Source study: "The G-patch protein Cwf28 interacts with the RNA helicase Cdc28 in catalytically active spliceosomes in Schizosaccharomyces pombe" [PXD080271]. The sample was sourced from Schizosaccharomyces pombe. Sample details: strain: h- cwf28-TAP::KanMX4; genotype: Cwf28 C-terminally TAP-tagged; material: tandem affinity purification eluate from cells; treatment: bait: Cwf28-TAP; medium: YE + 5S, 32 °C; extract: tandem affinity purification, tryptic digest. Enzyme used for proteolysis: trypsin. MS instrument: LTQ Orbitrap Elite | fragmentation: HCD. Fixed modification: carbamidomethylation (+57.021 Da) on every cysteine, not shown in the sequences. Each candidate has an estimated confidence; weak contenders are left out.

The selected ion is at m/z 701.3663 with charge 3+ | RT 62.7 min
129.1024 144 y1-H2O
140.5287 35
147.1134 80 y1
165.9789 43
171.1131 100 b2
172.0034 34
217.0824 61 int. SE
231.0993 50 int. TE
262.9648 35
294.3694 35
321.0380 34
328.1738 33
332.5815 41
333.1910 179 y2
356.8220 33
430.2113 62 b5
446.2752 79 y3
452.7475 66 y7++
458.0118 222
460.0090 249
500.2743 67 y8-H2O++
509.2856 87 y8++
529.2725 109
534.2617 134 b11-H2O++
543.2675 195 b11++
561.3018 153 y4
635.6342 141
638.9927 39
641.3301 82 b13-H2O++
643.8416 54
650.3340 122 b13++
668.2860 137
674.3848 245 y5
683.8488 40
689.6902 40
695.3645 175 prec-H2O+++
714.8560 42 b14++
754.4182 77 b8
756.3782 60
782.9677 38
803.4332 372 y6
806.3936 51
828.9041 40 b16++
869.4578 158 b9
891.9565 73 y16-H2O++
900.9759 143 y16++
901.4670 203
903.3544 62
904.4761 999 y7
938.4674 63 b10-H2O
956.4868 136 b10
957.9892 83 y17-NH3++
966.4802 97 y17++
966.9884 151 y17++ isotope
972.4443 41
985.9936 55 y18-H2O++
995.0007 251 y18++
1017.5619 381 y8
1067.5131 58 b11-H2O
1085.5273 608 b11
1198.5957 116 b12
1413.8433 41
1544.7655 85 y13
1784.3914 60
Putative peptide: LGMGAKPVDSELTELDIWK
Match confidence: high, 99%
Modifications: none
Chemical formula: C94H152N22O30S
Monoisotopic mass: 2101.0765 Da
Precursor mass error: +0.3 ppm
Organism: Schizosaccharomyces pombe
Observed mass: 2101.077 Da
Specificity: one end was not made by the enzyme
Residues the ladder does not order: G4-A5, P7-V8